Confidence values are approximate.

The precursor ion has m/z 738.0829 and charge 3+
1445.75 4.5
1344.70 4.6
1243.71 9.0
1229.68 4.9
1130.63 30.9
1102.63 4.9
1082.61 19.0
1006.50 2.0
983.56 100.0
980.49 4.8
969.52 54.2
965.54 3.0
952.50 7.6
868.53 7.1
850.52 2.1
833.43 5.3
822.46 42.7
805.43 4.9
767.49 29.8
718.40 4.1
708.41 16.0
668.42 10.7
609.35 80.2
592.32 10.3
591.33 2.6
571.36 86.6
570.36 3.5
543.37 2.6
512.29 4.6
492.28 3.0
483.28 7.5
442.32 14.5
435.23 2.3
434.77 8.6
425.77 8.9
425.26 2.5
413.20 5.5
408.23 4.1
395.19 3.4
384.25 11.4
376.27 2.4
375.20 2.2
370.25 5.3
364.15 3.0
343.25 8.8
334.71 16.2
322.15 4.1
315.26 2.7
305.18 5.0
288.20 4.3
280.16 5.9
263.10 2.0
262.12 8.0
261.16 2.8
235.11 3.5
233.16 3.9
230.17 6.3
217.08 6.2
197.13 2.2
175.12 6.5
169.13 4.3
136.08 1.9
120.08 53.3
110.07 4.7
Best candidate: (tmt)-LVEPVTDFLFNVPSHIR
Confidence: high
Chemical formula: C101[13C]4H163N24[15N]O27; Theoretical neutral mass: 2211.2255 Da; Share of listed intensity explained: 88%; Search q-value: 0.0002; Protein match: Platelet-derived growth factor receptor beta (PDGFRB, A0ABI7YSN9); Residues: 290-306; Organism: Felis catus; Neutral mass: 2211.227 Da; Order not fixed by the main ion series: none
Peak assignments:
110.07 imm. H
120.08 imm. F
169.13 internal-PV-CO
175.12 y1
197.13 internal-PV
217.08 internal-TD
230.17 cleaved tag
233.16 internal-FL-CO
235.11 internal-DF-CO
261.16 internal-FL
262.12 internal-FN
263.10 internal-DF
288.20 y2
305.18 y5 2+
315.26 a1
322.15 internal-PSH
343.25 b1
364.15 internal-TDF
375.20 internal-LFN
408.23 y3-NH3
413.20 internal-PVTD
425.26 y3
435.23 internal-PSHI
442.32 b2
512.29 y4
543.37 a3
571.36 b3
591.33 y5-H2O
592.32 y5-NH3
609.35 y5
668.42 b4
708.41 y6
767.49 b5
805.43 y7-NH3
822.46 y7
850.52 b6-H2O
868.53 b6
952.50 y8-NH3
965.54 b7-H2O
969.52 y8
983.56 b7
1082.61 y9
1102.63 a8
1130.63 b8
1229.68 y10
1243.71 b9
1344.70 y11
1445.75 y12

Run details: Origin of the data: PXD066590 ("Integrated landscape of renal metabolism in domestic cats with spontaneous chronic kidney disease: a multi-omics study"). The biological material was derived from Felis catus. Conditions of this sample: material: kidney medulla. Enzymatic digestion was performed using trypsin. Instrument of acquisition: Orbitrap Fusion Lumos.